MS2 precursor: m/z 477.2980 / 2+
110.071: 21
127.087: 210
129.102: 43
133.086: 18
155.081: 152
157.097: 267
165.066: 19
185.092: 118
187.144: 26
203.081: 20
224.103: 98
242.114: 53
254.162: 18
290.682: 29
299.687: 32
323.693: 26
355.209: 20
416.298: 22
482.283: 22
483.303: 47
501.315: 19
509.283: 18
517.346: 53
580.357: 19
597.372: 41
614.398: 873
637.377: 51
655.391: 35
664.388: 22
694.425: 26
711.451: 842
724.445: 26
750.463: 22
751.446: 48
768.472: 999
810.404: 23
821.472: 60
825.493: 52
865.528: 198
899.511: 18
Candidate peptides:
* KNPRVNLL	fairly confident
* KPNLARAAL	doubtful
More than one peptide fits the precursor and some of the fragments.
Theoretical neutral mass: 952.5818 Da | Matched intensity: 41% | Precursor neutral mass: 952.581 Da | Residues whose order the peaks leave open: R4-N6
Peaks accounted for for the first candidate: b6^2+ (355.209), RVNL internal (483.303), PRVNL internal (580.357), y5-NH3 (597.372), y5 (614.398), y6-NH3 (694.425), y6 (711.451), y7 (825.493)
Probable co-eluting peptide: SPGPPTRKL (2+), giving b2 (185.092), b3 (242.114), y3 (416.298), y4 (517.346), y7 (768.472), y8 (865.528)

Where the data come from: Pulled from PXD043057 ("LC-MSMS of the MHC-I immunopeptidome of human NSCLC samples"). The sample originates from Homo sapiens. Conditions of this sample: material: lung tumor tissue; clinical group: non-small cell lung carcinoma; extract: MHC class I immunoprecipitation (W6/32), eluted peptides. Peptides analyzed as is, no protease digest. The mass spectrometer used for acquisition was orbitrap.